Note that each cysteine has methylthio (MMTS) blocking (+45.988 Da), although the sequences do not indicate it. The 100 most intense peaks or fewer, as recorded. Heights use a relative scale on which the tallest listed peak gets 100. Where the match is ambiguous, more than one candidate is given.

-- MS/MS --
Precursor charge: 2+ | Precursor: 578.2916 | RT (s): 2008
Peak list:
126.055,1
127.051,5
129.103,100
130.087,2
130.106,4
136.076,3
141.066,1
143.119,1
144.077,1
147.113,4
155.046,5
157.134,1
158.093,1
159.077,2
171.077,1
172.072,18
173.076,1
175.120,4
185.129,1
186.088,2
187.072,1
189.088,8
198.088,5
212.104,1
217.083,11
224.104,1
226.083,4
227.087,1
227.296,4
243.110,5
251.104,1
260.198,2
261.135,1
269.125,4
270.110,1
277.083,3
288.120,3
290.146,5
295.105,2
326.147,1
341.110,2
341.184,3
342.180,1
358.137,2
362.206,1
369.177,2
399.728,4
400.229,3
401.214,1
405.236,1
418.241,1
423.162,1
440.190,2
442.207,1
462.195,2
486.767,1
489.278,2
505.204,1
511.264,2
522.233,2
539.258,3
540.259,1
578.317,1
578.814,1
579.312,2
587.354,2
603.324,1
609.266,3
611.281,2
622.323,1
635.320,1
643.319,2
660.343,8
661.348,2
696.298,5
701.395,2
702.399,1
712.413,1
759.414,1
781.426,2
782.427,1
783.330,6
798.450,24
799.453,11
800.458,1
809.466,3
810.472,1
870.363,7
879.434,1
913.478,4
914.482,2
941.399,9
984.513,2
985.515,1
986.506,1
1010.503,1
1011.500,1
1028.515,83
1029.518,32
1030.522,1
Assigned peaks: 147.113 -> y1 | 260.198 -> y2 | 587.354 -> y5 | 701.395 -> y6 | 798.450 -> y7 | 399.728 -> y7^2+ | 913.478 -> y8 | 984.513 -> y9 | 172.072 -> b2 | 243.110 -> b3 | 358.137 -> b4 | 129.103 -> y1-H2O | 130.087 -> y1-NH3 | 781.426 -> y7-NH3 | 155.046 -> b2-NH3 | 226.083 -> b3-NH3 | 341.110 -> b4-NH3 | 144.077 -> a2 | 326.147 -> int. PNN | 440.190 -> int. PNNN | 442.207 -> int. NNNV | 539.258 -> int. PNNNV | 130.106 -> y1-H2O 13C | 173.076 -> b2 13C | 227.087 -> b3-NH3 13C | 400.229 -> y7^2+ 13C | 540.259 -> int. PNNNV 13C | 702.399 -> y6 13C | 782.427 -> y7-NH3 13C | 799.453 -> y7 13C | 800.458 -> y7 13C2 | 914.482 -> y8 13C | 985.515 -> y9 13C
Candidates:
1. GNADPNNNVLK	confident, 99%
Mods: none
Molecular formula: C47H78N16O18
Monoisotopic mass: 1154.5680 Da
Precursor mass error: +0.6 ppm
Cleavages seen: 7 of 10
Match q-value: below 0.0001
Neutral mass: 1154.569 Da

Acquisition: The sample was sourced from Arabidopsis thaliana. Sample conditions: strain: Col-0; material: seedlings, 7-day-old; extract: streptavidin pull-down of biotinylated proteins, on-bead trypsin digest. Protease for the digest: trypsin. Acquired on Orbitrap Exploris 480 with HCD.